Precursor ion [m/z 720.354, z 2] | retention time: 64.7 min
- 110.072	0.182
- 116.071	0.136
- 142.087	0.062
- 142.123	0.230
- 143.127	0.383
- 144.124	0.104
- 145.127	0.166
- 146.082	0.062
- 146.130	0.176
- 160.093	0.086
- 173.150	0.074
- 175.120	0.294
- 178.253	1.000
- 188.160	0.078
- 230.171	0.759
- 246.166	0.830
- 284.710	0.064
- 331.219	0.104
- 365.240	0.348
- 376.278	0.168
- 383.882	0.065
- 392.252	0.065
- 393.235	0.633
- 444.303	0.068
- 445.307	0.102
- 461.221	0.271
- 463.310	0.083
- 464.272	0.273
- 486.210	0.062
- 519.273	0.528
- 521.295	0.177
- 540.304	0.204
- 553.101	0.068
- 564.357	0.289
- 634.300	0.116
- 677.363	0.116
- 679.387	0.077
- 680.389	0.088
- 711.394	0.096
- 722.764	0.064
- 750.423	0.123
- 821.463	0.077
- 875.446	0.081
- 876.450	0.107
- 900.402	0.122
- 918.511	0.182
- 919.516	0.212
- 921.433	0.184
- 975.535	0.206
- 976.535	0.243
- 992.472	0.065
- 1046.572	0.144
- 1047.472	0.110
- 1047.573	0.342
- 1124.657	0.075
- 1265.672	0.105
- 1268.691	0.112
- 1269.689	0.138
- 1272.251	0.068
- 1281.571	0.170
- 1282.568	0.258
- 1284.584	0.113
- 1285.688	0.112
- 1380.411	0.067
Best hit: [TMT6plex]-YFHEDAC[Carbamidomethyl]IR [confident]
Cleavages seen: 7 of 8; Measured neutral mass: 1438.693 Da; Residues whose order the peaks leave open: C7-I8
Interpreted peaks:
- 230.17: whole tag
- 393.24: b1
- 519.27: y4
- 365.24: a1
- 175.12: y1
- 461.22: b5(2+)
- 540.30: b2
- 921.43: b5
- 110.07: Imm-H
- 900.40: y7
- 677.36: b3
- 634.30: y5
- 1047.47: y8
- 992.47: b6

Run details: The origin of the sample is Desulfitobacterium hafniense DCB-2. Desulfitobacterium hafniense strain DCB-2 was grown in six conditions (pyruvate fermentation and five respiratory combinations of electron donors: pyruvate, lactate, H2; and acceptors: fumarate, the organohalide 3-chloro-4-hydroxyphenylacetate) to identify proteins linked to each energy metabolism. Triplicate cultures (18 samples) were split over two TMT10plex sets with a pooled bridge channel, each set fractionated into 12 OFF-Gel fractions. The protease used was trypsin. MS2 spectra: HCD, acquired on Orbitrap Fusion Lumos.